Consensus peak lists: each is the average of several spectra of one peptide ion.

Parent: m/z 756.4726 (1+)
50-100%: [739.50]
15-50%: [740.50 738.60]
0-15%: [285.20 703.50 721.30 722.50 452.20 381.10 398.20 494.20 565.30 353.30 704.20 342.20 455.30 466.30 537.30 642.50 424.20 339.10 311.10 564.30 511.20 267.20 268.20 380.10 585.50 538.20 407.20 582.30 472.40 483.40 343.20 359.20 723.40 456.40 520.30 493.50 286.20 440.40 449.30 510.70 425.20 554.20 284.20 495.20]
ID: NGLLLAR (very strong)
Formula: C33H61N11O9
Explained intensity: 49%
Cleavages seen: 1 of 6
Source protein: Aerobic respiration control protein ArcA (arcA, P0A9Q1)
Protein positions: 61-67
Species: Escherichia coli
Annotation: 285.20 -> b3+, 738.60 -> prec-H2O+, 739.50 -> prec-NH3+

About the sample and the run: Sample origin: Escherichia coli. Tandem mass spectra were obtained by CID. Fragment m/z values are accurate only to about 0.5.